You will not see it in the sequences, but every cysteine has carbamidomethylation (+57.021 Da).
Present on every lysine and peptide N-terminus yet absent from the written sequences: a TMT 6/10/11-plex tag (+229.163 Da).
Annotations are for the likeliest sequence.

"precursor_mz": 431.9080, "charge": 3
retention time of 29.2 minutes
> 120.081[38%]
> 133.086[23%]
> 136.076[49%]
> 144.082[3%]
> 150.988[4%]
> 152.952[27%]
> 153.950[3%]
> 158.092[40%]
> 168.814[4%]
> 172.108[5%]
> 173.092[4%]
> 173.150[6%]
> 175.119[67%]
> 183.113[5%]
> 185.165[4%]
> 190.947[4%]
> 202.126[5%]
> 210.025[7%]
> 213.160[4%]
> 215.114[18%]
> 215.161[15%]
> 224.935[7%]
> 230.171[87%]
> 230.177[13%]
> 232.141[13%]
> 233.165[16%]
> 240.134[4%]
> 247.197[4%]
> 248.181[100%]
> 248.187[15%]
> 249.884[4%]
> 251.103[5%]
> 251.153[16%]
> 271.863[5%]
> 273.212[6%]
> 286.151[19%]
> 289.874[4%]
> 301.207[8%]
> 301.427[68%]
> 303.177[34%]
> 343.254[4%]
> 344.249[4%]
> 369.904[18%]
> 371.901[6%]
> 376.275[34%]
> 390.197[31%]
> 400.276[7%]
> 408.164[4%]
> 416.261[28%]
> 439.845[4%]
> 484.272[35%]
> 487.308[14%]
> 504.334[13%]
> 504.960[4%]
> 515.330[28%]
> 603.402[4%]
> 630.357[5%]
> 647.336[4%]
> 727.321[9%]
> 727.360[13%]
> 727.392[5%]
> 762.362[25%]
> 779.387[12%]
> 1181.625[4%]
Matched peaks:
mz,ion
175.12,y(1) +R
232.14,y(2) +G
303.18,y(3) +A
416.26,y(4) +L
515.33,y(5) +V
630.36,y(6) +D
251.15,b(2)++ +RD
779.39,b(4) +YD
390.20,b(4)++
158.09,y(1)-NH3
215.11,y(2)-NH3
286.15,y(3)-NH3
484.27,b(2)-NH3
647.34,b(3)-NH3
762.36,b(4)-NH3
136.08,imm. Y
230.17,whole tag
What it could be:
1. RDYDVLAGR (confidence 99%)
Formula: C53[13C]4H93N16[15N]O17
Monoisotopic mass: 1292.7040 Da
Mass error: -1.4 ppm
Share of listed intensity explained: 47%
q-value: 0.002
Precursor neutral mass: 1292.702 Da

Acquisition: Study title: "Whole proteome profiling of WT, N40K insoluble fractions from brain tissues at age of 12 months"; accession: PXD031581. The sample material stems from Mus musculus. Experimental condition: run type: fraction series; material: hippocampus; time: 12 months of age; extract: RIPA-insoluble fraction (8 M urea, 2% SDS); tmt mix: wild type and N40K transgenic; fraction: 33. The proteins underwent trypsin digestion. Fragmentation was carried out by HCD, with Q Exactive HF as the instrument.